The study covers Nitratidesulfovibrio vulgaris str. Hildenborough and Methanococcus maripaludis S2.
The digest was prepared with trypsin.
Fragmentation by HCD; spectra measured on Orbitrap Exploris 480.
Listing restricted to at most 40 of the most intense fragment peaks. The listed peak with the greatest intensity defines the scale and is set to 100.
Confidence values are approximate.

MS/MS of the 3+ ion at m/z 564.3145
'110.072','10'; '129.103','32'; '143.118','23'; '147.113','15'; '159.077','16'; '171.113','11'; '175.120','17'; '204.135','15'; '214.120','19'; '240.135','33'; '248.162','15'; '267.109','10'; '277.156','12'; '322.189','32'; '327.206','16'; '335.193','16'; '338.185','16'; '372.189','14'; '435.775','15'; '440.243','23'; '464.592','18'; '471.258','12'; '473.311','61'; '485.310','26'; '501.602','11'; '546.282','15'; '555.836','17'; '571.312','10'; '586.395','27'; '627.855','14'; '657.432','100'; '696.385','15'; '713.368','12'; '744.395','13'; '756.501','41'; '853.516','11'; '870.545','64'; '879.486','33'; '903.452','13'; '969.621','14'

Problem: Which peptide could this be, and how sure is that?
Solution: GIEHLYVPVRHGEGK
Conf.: probable
Alternatives: -

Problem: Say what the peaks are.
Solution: 879.486 -> y8 | 129.103 -> y1-H2O | 143.118 -> a2 | 440.243 -> y8^2+ | 464.592 -> y12^3+ | 204.135 -> y2 | 147.113 -> y1 | 696.385 -> y12^2+ | 372.189 -> y4-H2O | 627.855 -> y11^2+ | 744.395 -> b13^2+ | 713.368 -> b6 | 171.113 -> b2 | 110.072 -> imm(H) | 571.312 -> y10^2+
Apparently also in the isolation window: GTVNVALPTKK, charge 2, m/z 564.34; its peaks: 159.077 -> b2 | 471.258 -> b5 | 473.311 -> y4 | 586.395 -> y5 | 657.432 -> y6 | 756.501 -> y7 | 870.545 -> y8